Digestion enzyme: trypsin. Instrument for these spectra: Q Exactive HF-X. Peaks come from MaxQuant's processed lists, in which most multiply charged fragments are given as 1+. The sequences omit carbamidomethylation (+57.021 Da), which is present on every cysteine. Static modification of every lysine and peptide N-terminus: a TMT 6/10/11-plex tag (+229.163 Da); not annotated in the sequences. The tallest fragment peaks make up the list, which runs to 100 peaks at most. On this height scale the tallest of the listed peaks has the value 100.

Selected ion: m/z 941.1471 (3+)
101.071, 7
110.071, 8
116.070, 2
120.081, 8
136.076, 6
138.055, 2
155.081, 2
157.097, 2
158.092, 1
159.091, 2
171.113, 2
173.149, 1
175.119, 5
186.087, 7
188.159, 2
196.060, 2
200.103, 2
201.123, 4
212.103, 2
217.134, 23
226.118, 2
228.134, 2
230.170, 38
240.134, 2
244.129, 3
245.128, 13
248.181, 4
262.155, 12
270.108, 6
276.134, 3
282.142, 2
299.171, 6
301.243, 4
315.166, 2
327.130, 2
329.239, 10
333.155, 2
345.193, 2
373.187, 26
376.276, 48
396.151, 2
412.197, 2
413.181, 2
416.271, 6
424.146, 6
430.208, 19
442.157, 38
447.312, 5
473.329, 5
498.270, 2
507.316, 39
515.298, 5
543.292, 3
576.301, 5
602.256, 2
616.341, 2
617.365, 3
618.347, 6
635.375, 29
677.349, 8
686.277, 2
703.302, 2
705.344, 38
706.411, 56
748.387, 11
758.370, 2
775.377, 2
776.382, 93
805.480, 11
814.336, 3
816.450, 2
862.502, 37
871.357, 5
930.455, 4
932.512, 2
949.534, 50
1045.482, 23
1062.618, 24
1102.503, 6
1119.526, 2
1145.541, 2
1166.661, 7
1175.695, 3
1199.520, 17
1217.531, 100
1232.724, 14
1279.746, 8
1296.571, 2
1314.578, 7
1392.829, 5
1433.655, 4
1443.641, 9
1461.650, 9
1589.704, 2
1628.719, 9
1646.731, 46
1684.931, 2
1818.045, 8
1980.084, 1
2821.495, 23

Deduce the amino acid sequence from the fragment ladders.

Precursor (3+) at m/z 941.1471: neutral mass 2820.419 Da.

The y series goes from the C-terminus, and its starting value is water plus a proton (19.018):
y1 376.276: +357.258 = K(+229.16)
y2 507.316: +131.040 = M
y3 635.375: +128.059 = Q
y4 706.411: +71.036 = A
y5 805.480: +99.069 = V
y6 862.502: +57.022 = G
y7 949.534: +87.032 = S
y8 1062.618: +113.084 = L/I
y9 1175.695: +113.077 = L/I
y10 1232.724: +57.029 = G
Delta (MH+ - last y): 1588.70 = a gap, not read here

From the N-terminus, the b series, with one proton (1.007) as its origin:
b1 329.239: +328.232 = V with the terminal +229.16
b2 416.271: +87.032 = S
b3 576.301: +160.030 = C(+57.02)
b4 705.344: +129.043 = E
b5 776.382: +71.038 = A
b7 930.455: +154.073 = a gap that fits G + P (order open)
b8 1045.482: +115.027 = D
b9 1102.503: +57.021 = G
b10 1217.531: +115.028 = D
b11 1314.578: +97.047 = P
b12 1461.650: +147.072 = F
b13 1589.704: +128.054 = Q
b14 1646.731: +57.027 = G

So far the sequence reads VSCEA[gap 154.073]DGDPFQGLLSGVAQMK, with masses in place of the unread parts. Any L could be I.

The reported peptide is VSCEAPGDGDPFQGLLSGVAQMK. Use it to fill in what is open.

The gap of 154.073 is PG, calculated 154.074.
Total: 2820.419 Da calculated, 2820.419 Da from the precursor.

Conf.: 0.99
Assignments:
b10	1217.531
b5	776.382
y4	706.411
y7	949.534
y1	376.276
b14	1646.731
y2	507.316
intact tag	230.170
int PGDGD	442.157
b4	705.344
y6	862.502
y3	635.375
int PFQ	373.187
y8	1062.618
b8	1045.482
int PF-CO	217.134
int PFQG	430.208
b10-H2O	1199.520
y10	1232.724
int PF	245.128
a5	748.387
y5	805.480
b1	329.239
b14-H2O	1628.719
b12-H2O	1443.641
b12	1461.650
imm(F)	120.081
a4	677.349
int QG	186.087
imm(Q)	101.071
b11	1314.578
b9	1102.503
b2	416.271
y3-NH3	618.347
int PGD	270.108
int QGL	299.171
b3	576.301
a1	301.243
b7	930.455
a12	1433.655
int LS	201.123
int SGV	244.129
y9	1175.695
int FQ	276.134
int PFQGL	543.292
y3-H2O	617.365
b11-H2O	1296.571
b13	1589.704
int SGVA	315.166
b5-H2O	758.370
int FQG	333.155
int GVA	228.134
int PGDG	327.130
int GL	171.113
int AQ	200.103
int PG	155.081
int GV	157.097
int APG	226.118
y4-NH3^2	345.193
y7-NH3	932.512
int QG-CO	158.092